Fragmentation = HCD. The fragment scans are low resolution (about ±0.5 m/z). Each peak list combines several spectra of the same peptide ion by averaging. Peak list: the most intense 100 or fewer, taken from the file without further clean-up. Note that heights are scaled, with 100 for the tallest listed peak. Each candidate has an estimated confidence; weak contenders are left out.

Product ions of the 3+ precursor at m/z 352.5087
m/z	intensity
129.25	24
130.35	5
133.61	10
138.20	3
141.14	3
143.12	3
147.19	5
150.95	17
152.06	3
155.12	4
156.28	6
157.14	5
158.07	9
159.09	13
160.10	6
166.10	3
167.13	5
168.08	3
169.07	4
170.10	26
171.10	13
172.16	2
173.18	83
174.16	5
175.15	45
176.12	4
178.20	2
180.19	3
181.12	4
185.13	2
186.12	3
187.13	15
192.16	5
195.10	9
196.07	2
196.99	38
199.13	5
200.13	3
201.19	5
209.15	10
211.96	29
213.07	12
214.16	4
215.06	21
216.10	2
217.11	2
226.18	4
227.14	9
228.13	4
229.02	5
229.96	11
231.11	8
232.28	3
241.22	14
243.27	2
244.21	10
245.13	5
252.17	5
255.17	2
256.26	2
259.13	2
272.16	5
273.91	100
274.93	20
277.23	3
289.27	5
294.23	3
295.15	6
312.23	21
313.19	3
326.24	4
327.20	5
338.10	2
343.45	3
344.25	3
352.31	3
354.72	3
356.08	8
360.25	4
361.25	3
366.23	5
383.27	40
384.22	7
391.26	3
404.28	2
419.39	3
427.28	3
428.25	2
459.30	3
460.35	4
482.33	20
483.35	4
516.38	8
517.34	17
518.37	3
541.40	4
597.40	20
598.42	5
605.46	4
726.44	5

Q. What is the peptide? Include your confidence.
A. SLEEDVAHR, 0.99

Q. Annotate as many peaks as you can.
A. 173.18 is a2, 175.15 is y1, 201.19 is b2, 312.23 is y2, 383.27 is y3, 384.22 is y3+i, 459.30 is b4, 482.33 is y4, 483.35 is y4+i, 597.40 is y5, 598.42 is y5+i, 726.44 is y6

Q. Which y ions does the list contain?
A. y1, y2, y3, y4, y5 and y6.

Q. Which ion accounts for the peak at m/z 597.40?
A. m/z 597.40 is labelled y5, which refers to the last 5 residues (DVAHR), charge 1+.

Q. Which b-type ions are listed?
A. b2 and b4.